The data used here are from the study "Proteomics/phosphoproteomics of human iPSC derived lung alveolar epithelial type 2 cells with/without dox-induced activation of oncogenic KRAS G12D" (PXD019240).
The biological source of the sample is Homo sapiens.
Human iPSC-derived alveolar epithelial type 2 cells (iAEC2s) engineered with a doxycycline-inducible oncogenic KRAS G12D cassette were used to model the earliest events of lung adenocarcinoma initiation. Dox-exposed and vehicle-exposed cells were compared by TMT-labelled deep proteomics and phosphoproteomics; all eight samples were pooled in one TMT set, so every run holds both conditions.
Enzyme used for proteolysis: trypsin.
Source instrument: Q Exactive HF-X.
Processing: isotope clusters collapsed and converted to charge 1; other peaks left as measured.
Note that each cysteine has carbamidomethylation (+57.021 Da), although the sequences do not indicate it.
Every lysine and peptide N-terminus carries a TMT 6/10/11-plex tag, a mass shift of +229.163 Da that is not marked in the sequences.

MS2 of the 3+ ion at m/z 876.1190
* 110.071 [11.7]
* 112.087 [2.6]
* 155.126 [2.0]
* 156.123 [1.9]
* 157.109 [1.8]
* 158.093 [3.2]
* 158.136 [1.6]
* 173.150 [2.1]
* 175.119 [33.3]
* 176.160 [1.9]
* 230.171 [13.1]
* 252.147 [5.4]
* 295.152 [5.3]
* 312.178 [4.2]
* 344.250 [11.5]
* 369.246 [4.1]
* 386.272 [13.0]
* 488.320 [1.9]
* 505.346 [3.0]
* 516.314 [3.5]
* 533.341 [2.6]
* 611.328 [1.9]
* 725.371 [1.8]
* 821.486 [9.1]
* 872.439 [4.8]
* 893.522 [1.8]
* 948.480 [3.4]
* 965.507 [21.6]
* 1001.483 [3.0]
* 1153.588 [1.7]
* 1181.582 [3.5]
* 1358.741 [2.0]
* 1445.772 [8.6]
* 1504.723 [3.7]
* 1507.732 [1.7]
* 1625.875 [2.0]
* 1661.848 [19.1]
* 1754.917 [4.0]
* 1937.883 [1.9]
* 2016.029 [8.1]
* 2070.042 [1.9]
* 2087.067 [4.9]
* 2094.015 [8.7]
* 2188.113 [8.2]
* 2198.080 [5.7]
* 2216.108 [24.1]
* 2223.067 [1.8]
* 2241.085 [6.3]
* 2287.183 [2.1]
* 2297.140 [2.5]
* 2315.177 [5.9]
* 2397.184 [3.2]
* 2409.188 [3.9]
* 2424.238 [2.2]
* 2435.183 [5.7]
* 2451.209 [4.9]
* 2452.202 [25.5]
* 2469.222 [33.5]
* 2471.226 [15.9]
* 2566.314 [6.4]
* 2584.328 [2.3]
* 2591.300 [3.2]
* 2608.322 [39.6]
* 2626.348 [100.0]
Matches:
1. RFPGYDSESKEFNAEVHR [0.99]
Modifications: only the fixed ones
Elemental formula: C111[13C]8H178N30[15N]2O35
Mass error: +0.4 ppm
Explained intensity: 64%
Cleavages seen: 13 of 17
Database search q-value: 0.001
From protein: Large ribosomal subunit protein uL18 (RPL5, P46777)
Position in protein: 179-196
Species: Homo sapiens
Measured neutral mass: 2625.335 Da
Order not fixed by the main ion series: P3-D6, S7-E8
Marked peaks:
* 110.071 [11.7] [Imm-H]
* 112.087 [2.6] [Imm-R-NH3]
* 155.126 [2.0] [?]
* 156.123 [1.9] [?]
* 157.109 [1.8] [y1-H2O]
* 158.093 [3.2] [y1-NH3]
* 158.136 [1.6] [?]
* 173.150 [2.1] [?]
* 175.119 [33.3] [y1]
* 176.160 [1.9] [?]
* 230.171 [13.1] [cleaved tag]
* 252.147 [5.4] [?]
* 295.152 [5.3] [y2-NH3]
* 312.178 [4.2] [y2]
* 344.250 [11.5] [?]
* 369.246 [4.1] [?]
* 386.272 [13.0] [b1]
* 488.320 [1.9] [?]
* 505.346 [3.0] [a2]
* 516.314 [3.5] [b2-NH3]
* 533.341 [2.6] [b2]
* 611.328 [1.9] [y5]
* 725.371 [1.8] [y6]
* 821.486 [9.1] [?]
* 872.439 [4.8] [y7]
* 893.522 [1.8] [?]
* 948.480 [3.4] [b6-NH3]
* 965.507 [21.6] [b6]
* 1001.483 [3.0] [y8]
* 1153.588 [1.7] [a8]
* 1181.582 [3.5] [b8]
* 1358.741 [2.0] [y9]
* 1445.772 [8.6] [y10]
* 1504.723 [3.7] [?]
* 1507.732 [1.7] [?]
* 1625.875 [2.0] [b10]
* 1661.848 [19.1] [y12]
* 1754.917 [4.0] [b11]
* 1937.883 [1.9] [?]
* 2016.029 [8.1] [b13]
* 2070.042 [1.9] [b14-NH3]
* 2087.067 [4.9] [b14]
* 2094.015 [8.7] [y16]
* 2188.113 [8.2] [a15]
* 2198.080 [5.7] [b15-H2O]
* 2216.108 [24.1] [b15]
* 2223.067 [1.8] [y17-H2O]
* 2241.085 [6.3] [y17]
* 2287.183 [2.1] [a16]
* 2297.140 [2.5] [?]
* 2315.177 [5.9] [b16]
* 2397.184 [3.2] [?]
* 2409.188 [3.9] [?]
* 2424.238 [2.2] [?]
* 2435.183 [5.7] [?]
* 2451.209 [4.9] [?]
* 2452.202 [25.5] [?]
* 2469.222 [33.5] [?]
* 2471.226 [15.9] [?]
* 2566.314 [6.4] [?]
* 2584.328 [2.3] [?]
* 2591.300 [3.2] [?]
* 2608.322 [39.6] [?]
* 2626.348 [100.0] [precursor]